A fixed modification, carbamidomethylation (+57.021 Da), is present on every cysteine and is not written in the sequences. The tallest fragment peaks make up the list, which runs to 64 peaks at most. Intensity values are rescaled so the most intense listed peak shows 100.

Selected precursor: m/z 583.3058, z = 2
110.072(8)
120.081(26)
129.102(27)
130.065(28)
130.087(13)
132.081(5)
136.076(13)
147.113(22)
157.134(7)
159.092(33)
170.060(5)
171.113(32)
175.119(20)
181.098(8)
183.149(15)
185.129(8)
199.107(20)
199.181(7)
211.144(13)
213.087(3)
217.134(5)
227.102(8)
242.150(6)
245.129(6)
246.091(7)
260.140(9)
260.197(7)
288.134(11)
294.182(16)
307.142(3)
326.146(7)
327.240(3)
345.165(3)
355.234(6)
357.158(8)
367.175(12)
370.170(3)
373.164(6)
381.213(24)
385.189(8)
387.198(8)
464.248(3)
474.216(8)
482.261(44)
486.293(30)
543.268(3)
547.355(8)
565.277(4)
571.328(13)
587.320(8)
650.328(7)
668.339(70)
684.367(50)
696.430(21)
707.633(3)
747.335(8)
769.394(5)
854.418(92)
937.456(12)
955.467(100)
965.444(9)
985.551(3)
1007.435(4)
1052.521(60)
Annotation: y1+ (147.113); y2+ (294.182); y3+ (381.213); y4+ (482.261); y5+ (668.339); y6+ (854.418); y7+ (955.467); y8+ (1052.521); b2+ (211.144); y1-H2O+ (129.102); y1-NH3+ (130.087); y4-H2O+ (464.248); y5-H2O+ (650.328); y7-H2O+ (937.456); a2+ (183.149); internal PT-CO (171.113); internal PT-H2O (181.098); internal PT (199.107); internal TW-CO (260.140); internal TW (288.134); internal PTW-H2O (367.175); internal WW (373.164); internal PTW (385.189); internal TWW (474.216); imm F (120.081); imm W (159.092)
What it could be: {"IPTWWTSFK": "very high"}
PTMs: none | Calculated mass: 1164.5968 Da | Precursor mass error: +0.2 ppm | Explained intensity: 66% | Backbone bonds with an ion: 8 of 8 | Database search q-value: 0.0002 | Source protein: Uncharacterized protein LOC410829 isoform X1 (LOC410829, A0A7M7MWZ2) | Location: 1690-1698 | Taxon: Apis mellifera | Observed mass: 1164.597 Da

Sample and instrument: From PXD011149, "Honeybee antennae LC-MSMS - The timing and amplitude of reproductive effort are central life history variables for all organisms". The origin of the sample is Apis mellifera. The proteins had been digested by trypsin. The mass spectrometer was Q Exactive.